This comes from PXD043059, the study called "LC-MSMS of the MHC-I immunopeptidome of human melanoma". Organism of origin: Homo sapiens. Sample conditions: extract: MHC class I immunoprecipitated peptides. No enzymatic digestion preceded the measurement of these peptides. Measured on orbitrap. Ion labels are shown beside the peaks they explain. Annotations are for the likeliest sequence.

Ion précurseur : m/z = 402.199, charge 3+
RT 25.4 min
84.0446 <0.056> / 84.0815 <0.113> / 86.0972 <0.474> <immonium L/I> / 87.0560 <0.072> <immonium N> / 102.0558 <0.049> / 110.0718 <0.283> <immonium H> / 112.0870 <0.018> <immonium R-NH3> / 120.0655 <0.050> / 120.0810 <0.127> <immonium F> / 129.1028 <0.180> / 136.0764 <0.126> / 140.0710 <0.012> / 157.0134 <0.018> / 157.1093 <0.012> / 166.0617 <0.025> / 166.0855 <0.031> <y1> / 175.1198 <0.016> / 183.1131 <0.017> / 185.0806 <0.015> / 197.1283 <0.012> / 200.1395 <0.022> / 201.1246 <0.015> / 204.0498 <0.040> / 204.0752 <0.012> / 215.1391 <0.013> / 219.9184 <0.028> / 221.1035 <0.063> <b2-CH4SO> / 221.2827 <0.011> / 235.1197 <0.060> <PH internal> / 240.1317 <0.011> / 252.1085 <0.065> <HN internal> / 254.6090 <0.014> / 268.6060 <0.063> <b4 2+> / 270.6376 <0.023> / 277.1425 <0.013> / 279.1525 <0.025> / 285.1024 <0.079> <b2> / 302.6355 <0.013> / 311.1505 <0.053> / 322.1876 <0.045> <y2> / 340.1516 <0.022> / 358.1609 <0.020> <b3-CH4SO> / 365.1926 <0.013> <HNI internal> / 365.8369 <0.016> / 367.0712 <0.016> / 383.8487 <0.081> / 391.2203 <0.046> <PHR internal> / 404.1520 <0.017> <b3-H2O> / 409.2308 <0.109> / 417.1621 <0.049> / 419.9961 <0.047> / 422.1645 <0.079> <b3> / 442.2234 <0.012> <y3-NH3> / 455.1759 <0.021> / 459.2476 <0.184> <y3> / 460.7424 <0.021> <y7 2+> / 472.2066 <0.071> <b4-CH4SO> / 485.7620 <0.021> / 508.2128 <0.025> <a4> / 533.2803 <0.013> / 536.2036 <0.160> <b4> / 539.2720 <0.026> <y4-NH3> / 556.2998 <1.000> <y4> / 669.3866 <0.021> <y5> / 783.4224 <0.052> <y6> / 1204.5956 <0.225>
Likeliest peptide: M(ox)HHNIPHRF 99%
PTMs: oxidation on M1 | Molecular formula: C53H77N19O12S | Theoretical neutral mass: 1203.5720 Da | Backbone bonds with an ion: 7 of 8 | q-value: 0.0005 | Precursor neutral mass: 1203.575 Da | Stretches of unproven order: M1-H2